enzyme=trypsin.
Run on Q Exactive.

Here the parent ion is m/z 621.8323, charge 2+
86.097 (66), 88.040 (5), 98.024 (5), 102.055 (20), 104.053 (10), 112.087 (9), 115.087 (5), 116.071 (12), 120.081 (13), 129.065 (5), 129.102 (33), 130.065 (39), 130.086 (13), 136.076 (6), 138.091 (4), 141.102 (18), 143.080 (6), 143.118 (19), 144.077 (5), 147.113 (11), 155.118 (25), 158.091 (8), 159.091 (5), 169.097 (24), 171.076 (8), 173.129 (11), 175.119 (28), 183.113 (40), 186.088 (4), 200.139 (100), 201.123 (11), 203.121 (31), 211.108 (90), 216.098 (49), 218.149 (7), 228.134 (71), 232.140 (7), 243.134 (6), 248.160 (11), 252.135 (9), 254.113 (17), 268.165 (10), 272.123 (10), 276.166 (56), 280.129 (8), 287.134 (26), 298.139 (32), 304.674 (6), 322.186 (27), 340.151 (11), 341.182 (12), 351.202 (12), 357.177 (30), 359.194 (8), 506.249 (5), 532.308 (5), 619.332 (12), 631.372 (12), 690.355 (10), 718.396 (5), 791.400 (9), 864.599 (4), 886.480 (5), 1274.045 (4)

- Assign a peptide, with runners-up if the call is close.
  NLEPAVIEETK [firm]

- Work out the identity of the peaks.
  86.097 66 imm. L/I
88.040 5 unknown
98.024 5 unknown
102.055 20 imm. E
104.053 10 unknown
112.087 9 unknown
115.087 5 unknown
116.071 12 unknown
120.081 13 unknown
129.065 5 unknown
129.102 33 y1-H2O+
130.065 39 unknown
130.086 13 y1-NH3+
136.076 6 unknown
138.091 4 unknown
141.102 18 unknown
143.080 6 unknown
143.118 19 unknown
144.077 5 unknown
147.113 11 y1+
155.118 25 unknown
158.091 8 unknown
159.091 5 unknown
169.097 24 unknown
171.076 8 unknown
173.129 11 unknown
175.119 28 unknown
183.113 40 unknown
186.088 4 unknown
200.139 100 a2+
201.123 11 unknown
203.121 31 unknown
211.108 90 b2-NH3+
216.098 49 unknown
218.149 7 unknown
228.134 71 b2+
232.140 7 unknown
243.134 6 unknown
248.160 11 y2+
252.135 9 unknown
254.113 17 unknown
268.165 10 int PAV
272.123 10 unknown
276.166 56 unknown
280.129 8 int EPA-H2O
287.134 26 unknown
298.139 32 int EPA
304.674 6 unknown
322.186 27 unknown
340.151 11 b3-NH3+
341.182 12 unknown
351.202 12 unknown
357.177 30 b3+
359.194 8 y3-H2O+
506.249 5 y4+
532.308 5 unknown
619.332 12 y5+
631.372 12 unknown
690.355 10 unknown
718.396 5 y6+
791.400 9 unknown
864.599 4 unknown
886.480 5 y8+
1274.045 4 unknown

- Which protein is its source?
  Cold-inducible YdjO family protein (BG04_4661, A0A0B6AN81), residues 6 to 16.

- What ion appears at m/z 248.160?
  It is y2+ at m/z 248.160: the last 2 residues (TK), charge 1+.

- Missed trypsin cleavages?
  No site was missed.